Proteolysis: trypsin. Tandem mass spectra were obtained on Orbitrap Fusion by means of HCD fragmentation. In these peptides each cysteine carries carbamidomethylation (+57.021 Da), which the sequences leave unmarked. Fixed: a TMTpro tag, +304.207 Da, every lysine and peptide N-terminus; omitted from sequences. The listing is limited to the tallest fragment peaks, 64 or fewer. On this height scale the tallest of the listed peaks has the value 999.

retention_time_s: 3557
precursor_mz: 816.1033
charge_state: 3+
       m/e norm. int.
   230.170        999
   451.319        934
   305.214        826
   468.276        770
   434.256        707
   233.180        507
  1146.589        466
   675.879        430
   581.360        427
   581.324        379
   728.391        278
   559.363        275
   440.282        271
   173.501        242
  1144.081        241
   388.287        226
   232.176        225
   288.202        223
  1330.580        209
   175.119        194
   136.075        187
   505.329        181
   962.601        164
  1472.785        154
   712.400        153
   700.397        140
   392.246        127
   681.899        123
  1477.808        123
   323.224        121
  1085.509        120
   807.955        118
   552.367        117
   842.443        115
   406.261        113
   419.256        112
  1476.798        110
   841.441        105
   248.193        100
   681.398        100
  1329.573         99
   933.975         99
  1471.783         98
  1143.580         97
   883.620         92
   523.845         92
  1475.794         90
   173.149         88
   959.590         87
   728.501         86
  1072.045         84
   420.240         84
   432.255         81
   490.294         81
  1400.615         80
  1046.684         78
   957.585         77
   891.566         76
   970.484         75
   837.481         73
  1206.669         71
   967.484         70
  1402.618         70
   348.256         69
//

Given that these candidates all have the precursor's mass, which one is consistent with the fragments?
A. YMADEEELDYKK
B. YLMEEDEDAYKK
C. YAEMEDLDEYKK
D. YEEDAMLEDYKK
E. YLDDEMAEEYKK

Result: B, YLMEEDEDAYKK. Matching b and y ions: 7 for A, 14 for B, 6 for C, 7 for D and 7 for E.

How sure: 0.99
Peak assignments:
y1 451.319
tag ion 305.214
b1 468.276
b2 581.360
y4^2 559.363
a1 440.282
imm(Y) 136.075
b3 712.400
y6^2 M+1 681.899
b6 1085.509
b4 841.441
y6^2 681.398
b8 1329.573
y2 883.620
y3^2 523.845
b9 1400.615
y3 1046.684
b5 970.484